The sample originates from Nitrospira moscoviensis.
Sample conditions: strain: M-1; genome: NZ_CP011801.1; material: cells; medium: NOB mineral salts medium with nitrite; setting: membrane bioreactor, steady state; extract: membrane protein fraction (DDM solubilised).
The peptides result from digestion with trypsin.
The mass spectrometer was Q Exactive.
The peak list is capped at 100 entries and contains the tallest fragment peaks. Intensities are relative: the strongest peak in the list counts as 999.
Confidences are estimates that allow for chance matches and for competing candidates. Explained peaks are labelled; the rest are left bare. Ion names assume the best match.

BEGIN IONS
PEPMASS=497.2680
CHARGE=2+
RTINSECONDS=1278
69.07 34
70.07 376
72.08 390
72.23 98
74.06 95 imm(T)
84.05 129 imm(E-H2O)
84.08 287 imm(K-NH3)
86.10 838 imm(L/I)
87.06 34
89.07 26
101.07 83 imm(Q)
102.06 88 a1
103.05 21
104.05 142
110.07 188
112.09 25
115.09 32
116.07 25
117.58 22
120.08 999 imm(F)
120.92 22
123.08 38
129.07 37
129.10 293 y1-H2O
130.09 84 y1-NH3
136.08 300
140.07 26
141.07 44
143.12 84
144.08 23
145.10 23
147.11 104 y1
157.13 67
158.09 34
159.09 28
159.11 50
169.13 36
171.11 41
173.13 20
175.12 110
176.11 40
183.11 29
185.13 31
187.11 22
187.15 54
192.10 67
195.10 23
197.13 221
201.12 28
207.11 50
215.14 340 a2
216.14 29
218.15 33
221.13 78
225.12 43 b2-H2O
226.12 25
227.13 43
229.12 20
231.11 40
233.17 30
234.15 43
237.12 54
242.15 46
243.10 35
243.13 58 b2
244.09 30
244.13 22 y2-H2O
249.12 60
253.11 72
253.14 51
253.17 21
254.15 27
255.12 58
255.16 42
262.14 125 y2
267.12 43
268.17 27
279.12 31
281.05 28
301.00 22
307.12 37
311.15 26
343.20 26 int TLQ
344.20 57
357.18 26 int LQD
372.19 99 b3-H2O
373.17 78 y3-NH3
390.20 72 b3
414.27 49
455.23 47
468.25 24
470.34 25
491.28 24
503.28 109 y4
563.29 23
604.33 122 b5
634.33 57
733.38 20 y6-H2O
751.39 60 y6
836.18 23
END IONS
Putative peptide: ELFTLQDK (99%)
PTMs: none
Chemical formula: C45H72N10O15
Calculated mass: 992.5179 Da
Mass error: +3.6 ppm
Source protein: DUF4340 domain-containing protein (NITMOv2_1172, A0A0K2G9H5)
Position in protein: 309-316
Protein's organism: Nitrospira moscoviensis
Neutral mass: 992.521 Da
Order taken from the database: E1-L2